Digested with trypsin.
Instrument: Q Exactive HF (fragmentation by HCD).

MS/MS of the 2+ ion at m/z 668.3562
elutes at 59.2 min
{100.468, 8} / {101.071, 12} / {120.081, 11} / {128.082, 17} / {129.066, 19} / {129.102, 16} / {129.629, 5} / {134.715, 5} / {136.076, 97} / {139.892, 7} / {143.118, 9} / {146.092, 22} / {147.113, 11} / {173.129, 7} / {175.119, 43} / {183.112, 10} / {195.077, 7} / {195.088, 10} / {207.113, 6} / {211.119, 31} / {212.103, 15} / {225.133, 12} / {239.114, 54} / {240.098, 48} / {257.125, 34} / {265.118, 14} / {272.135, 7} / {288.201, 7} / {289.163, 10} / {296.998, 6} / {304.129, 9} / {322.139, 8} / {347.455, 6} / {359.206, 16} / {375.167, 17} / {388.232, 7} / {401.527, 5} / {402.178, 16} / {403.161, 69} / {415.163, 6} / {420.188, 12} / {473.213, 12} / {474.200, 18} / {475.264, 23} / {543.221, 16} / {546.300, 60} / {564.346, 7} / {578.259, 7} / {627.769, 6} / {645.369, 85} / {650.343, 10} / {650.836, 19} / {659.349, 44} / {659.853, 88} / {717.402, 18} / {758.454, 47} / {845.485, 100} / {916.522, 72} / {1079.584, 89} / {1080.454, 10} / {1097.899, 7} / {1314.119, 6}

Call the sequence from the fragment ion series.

The precursor has m/z 668.3562 and charge 2+, which gives a neutral mass of 1334.698 Da.

y series, reading in from the C-terminus, initial value water plus a proton (19.018):
y1 175.119: +156.101 = R
y2 289.163: +114.044 = N
y3 388.232: +99.069 = V
y4 475.264: +87.032 = S
y5 546.300: +71.036 = A
y6 645.369: +99.069 = V
y7 758.454: +113.085 = L/I
y8 845.485: +87.031 = S
y9 916.522: +71.037 = A
y10 1079.584: +163.062 = Y
Remaining mass between the last y ion and MH+: 256.12 = maybe Q + Q

Take a proton (1.007) as the start and read the b series from the N-terminus:
b2 257.125: +256.118 = maybe Q + Q
b3 420.188: +163.063 = Y
b5 578.259: +158.071 = a gap, perhaps A + S, or G + T

The steps fix <gap 256.118>YASLVASVNR, where a mass stands for residues that they leave open. Each L may be isoleucine.

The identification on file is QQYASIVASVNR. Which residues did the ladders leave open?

Gap 256.118 -> QQ (256.117)
Peptide mass: 1334.694 Da (calculated).

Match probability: 0.99
Marked peaks: 845.49 = y8 | 136.08 = immonium Y | 1079.58 = y10 | 645.37 = y6 | 916.52 = y9 | 403.16 = b3-NH3 | 546.30 = y5 | 239.11 = b2-H2O | 240.10 = b2-NH3 | 758.45 = y7 | 659.35 = precursor-H2O^2+ | 175.12 = y1 | 257.13 = b2 | 475.26 = y4 | 474.20 = b4-NH3 | 402.18 = b3-H2O | 420.19 = b3 | 473.21 = b4-H2O | 101.07 = a1 | 289.16 = y2 | 304.13 = int. YAS-H2O | 322.14 = int. YAS | 578.26 = b5 | 272.14 = y2-NH3 | 388.23 = y3